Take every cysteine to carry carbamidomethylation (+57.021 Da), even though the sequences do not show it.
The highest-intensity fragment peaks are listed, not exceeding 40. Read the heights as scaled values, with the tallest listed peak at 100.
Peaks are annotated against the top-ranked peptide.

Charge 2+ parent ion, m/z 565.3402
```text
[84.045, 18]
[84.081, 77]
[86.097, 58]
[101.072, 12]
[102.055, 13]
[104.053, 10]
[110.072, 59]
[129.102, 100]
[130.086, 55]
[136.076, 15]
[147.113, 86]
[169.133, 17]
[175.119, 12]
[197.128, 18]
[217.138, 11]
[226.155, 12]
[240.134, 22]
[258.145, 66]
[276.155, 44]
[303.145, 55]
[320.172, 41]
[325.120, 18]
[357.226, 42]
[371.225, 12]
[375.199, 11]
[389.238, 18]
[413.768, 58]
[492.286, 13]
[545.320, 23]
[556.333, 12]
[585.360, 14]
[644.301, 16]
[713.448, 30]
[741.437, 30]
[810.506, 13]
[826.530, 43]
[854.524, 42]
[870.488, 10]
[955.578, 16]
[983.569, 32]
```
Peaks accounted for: 84.05 [immonium E-H2O], 84.08 [immonium K-NH3], 86.10 [immonium L/I], 102.06 [immonium E], 129.10 [y1-H2O+], 130.09 [y1-NH3+], 136.08 [immonium Y], 147.11 [y1+], 169.13 [internal PV-CO], 197.13 [internal PV], 226.16 [internal PK], 258.15 [y2-H2O+], 276.16 [y2+], 303.15 [b2-NH3+], 320.17 [b2+], 371.23 [b6++], 389.24 [y3+], 492.29 [b8++], 545.32 [b4+], 556.33 [p-H2O++], 585.36 [y5+], 713.45 [y6+], 741.44 [b6+], 810.51 [y7+], 826.53 [a7+], 854.52 [b7+], 983.57 [b8+]
Call: YRPKPVIEK
Posterior probability: 0.99
PTMs: none; Error: +0.3 ppm; Explained intensity: 76%; Cleavages seen: 6 of 8; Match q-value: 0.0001; Neutral mass: 1128.666 Da

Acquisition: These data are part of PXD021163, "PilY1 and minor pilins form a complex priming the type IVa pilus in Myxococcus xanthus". Origin (species): Myxococcus xanthus DK 1622. Recorded for this sample: strain: DK1622 derivative. Proteins were proteolysed with trypsin. The instrument was Q Exactive.